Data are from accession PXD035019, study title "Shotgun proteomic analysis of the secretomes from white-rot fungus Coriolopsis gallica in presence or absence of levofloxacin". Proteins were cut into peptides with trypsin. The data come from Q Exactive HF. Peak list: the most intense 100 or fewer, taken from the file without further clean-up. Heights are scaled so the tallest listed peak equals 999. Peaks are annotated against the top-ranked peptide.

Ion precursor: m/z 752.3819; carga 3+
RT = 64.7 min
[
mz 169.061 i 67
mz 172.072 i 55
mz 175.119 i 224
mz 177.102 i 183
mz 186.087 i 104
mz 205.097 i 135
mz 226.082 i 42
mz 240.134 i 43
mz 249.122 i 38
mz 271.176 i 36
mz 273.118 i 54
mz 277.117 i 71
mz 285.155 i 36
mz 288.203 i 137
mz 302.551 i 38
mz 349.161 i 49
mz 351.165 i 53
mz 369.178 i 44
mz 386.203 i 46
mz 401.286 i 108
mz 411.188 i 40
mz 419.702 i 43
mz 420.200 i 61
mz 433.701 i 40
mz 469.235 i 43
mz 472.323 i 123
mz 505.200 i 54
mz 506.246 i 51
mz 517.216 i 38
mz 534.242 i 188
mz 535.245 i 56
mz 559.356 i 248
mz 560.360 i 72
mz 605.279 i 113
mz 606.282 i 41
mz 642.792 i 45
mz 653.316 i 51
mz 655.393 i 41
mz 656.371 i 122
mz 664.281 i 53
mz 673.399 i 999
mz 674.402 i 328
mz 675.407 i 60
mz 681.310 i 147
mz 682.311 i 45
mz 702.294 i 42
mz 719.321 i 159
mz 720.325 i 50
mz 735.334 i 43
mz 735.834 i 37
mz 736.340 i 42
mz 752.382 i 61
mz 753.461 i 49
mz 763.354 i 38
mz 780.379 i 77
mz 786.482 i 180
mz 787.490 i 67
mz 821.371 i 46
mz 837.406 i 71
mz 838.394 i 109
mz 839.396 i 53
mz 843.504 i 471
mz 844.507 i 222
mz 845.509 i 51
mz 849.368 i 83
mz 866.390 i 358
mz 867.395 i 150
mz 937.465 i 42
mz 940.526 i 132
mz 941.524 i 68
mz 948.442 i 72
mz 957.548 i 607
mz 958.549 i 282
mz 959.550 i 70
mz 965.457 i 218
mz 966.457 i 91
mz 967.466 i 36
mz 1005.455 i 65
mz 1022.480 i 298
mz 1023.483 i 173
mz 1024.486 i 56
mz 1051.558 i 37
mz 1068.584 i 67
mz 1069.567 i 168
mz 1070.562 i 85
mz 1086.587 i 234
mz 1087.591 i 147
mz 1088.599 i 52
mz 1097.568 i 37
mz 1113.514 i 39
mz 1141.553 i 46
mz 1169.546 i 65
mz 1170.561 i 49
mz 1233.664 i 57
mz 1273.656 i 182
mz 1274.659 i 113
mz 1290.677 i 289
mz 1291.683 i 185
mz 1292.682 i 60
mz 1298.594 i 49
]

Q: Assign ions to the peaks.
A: y1 +R = 175.119; y2 +L = 288.203; y3 +I = 401.286; y4 +A = 472.323; y5 +S = 559.356; y6 +N = 673.399; y7 +I = 786.482; y8 +G = 843.504; y9 +N = 957.548; y10 +E = 1086.587; y11 +F = 1233.664; y12 +G = 1290.677; b2 +AN = 186.087; b5 +PNH = 534.242; b6 +A = 605.279; b7 +N = 719.321; b8 +F = 866.390; b8^2 = 433.701; b9 +V = 965.457; b10 +G = 1022.480; b11 +F = 1169.546; b12 +E = 1298.594; b14^2 +NG = 735.334; y2-NH3 = 271.176; y6-H2O = 655.393; y6-NH3 = 656.371; y9-NH3 = 940.526; y10-H2O = 1068.584; y10-NH3 = 1069.567; y12-NH3 = 1273.656; b2-NH3 = 169.061; b5-NH3 = 517.216; b7-NH3 = 702.294; b8-NH3 = 849.368; b10-NH3 = 1005.455; a5 = 506.246; a8 = 838.394; a9 = 937.465; a11 = 1141.553; parent^3 = 752.382; int. NG = 172.072; int. GF-CO = 177.102; int. GF = 205.097; int. FE-CO = 249.122; int. NSA = 273.118; int. FE = 277.117; int. NGI = 285.155; int. PNH = 349.161; int. INSA = 386.203; int. PNHA = 420.200; int. PNHANF = 681.310; b5+i = 535.245; y5+i = 560.360; b6+i = 606.282; y6+i = 674.402; y6+2i = 675.407; int. PNHANF+i = 682.311; b7+i = 720.325; b14^2+i = 735.834; b14^2+2i = 736.340; y7+i = 787.490; a8+i = 839.396; y8+i = 844.507; y8+2i = 845.509; b8+i = 867.395; y9-NH3+i = 941.524; y9+i = 958.549; y9+2i = 959.550; b9+i = 966.457; b9+2i = 967.466; b10+i = 1023.483; b10+2i = 1024.486; y10-NH3+i = 1070.562; y10+i = 1087.591; y10+2i = 1088.599; b11+i = 1170.561; y12-NH3+i = 1274.659; y12+i = 1291.683; y12+2i = 1292.682

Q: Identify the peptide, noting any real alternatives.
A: ANPNHANFVGFENGINSAILR, 0.99

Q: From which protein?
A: laccase (lcc1, Q9P8G4), residues 283 to 303.

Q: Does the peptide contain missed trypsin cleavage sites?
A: Missed cleavages: none.